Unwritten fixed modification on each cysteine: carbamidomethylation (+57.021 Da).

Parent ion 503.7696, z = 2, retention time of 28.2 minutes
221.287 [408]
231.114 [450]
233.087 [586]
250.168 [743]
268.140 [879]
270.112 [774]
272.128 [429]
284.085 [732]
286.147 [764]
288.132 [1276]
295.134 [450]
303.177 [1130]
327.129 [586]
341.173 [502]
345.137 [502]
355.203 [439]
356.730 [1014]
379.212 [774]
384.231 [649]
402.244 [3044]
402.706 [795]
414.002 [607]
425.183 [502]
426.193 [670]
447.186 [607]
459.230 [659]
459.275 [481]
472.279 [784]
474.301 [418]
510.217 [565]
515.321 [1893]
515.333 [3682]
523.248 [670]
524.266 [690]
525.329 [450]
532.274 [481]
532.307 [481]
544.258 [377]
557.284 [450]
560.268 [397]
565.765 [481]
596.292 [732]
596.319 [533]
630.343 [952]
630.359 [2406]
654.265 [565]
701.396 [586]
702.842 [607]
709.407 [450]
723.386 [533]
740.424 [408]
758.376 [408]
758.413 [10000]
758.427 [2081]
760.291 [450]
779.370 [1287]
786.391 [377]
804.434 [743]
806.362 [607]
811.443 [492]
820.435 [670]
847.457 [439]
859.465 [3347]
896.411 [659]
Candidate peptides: {"FTGADLVQR": 0.99}
PTMs: none
Error: +0.3 ppm
Cleavages seen: 7 of 8
Source protein: Amidophosphoribosyltransferase (purF, A0A0H3C8U0)
Protein positions: 81-89
Organism: Caulobacter vibrioides
Specificity: one end was not made by the enzyme
Order not shown by the fragments: Q8-R9
Labelled peaks: y2 = 303.18 | y3 = 402.24 | y4 = 515.33 | y5 = 630.36 | y6 = 701.40 | y7 = 758.41 | y8 = 859.47 | y2-NH3 = 286.15 | b2-H2O = 231.11 | b3-H2O = 288.13

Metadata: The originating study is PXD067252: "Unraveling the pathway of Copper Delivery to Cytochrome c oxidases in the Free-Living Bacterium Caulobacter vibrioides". The sample analysed here came from Caulobacter vibrioides NA1000. Recorded for this sample: strain: NA1000; material: whole cells. Proteins were cut into peptides with trypsin. Note that the instrument was timsTOF Pro.